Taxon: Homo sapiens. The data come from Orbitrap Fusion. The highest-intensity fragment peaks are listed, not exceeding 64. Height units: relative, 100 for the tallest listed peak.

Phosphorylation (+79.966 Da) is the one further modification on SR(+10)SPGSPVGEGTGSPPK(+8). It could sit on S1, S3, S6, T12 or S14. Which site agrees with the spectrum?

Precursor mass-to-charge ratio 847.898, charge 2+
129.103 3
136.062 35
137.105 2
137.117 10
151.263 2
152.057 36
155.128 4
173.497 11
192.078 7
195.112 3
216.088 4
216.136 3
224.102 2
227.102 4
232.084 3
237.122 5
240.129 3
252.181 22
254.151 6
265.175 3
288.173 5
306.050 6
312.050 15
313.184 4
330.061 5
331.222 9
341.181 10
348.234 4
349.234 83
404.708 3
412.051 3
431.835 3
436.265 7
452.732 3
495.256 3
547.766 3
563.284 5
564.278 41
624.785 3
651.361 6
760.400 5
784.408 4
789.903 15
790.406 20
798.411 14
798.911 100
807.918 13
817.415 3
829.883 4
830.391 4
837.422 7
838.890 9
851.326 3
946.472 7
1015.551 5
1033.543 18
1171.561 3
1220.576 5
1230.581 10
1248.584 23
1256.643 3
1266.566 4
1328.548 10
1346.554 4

S6 bears the modification, and the peptide is SR(+10)SPGS(ph)PVGEGTGSPPK(+8). It is S6, and not S3, that fits b3 at 341.181 and b5 at 495.256. S6 accounts for b2 at 254.151, b3 at 341.181 and b5 at 495.256, which S1 cannot do. The observation of y7 at 651.361, y9 at 837.422 and y11 at 1033.543 is consistent with S6 and inconsistent with T12.

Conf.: 99%
Peaks accounted for: 155.128 y1, 252.181 y2, 349.234 y3, 436.265 y4, 651.361 y7, 837.422 y9, 1033.543 y11, 254.151 b2, 341.181 b3, 495.256 b5, 1346.554 b14, 137.117 y1-18, 331.222 y3-18, 1256.643 y14-98, 237.122 b2-17, 564.278 b6-98, 760.400 b8-98, 817.415 b9-98, 946.472 b10-98, 1248.584 b14-98, 1328.548 b14-18, 313.184 a3, 798.911 p-98^2, 838.890 p-18^2, 195.112 internal PP